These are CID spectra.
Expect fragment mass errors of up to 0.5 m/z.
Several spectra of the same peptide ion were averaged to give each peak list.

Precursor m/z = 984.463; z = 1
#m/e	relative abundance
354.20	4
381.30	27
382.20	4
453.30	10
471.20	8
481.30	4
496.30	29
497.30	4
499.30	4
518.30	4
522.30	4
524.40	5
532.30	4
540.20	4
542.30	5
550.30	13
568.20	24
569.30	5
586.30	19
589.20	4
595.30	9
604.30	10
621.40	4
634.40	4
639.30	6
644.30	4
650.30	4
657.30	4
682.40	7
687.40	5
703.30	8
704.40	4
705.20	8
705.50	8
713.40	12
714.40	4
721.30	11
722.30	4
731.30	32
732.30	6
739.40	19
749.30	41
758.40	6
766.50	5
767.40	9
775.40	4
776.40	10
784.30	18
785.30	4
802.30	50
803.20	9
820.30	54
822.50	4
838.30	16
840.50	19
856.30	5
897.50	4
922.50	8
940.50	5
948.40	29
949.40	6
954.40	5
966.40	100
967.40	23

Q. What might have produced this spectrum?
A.
#1 SGTGSVDYAK (near certain)

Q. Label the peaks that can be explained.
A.
| m/z | ion |
|---|---|
| 381.30 | y3 |
| 382.20 | y3 isotope |
| 471.20 | b6-H2O |
| 496.30 | y4 |
| 497.30 | y4 isotope |
| 586.30 | b7-H2O |
| 595.30 | y5 |
| 604.30 | b7 |
| 721.30 | y7-H2O |
| 722.30 | y7-H2O isotope |
| 739.40 | y7 or a8 |
| 749.30 | b8-H2O |
| 767.40 | b8 |
| 820.30 | b9-H2O |
| 838.30 | b9 |
| 840.50 | y8 |
| 966.40 | p-H2O |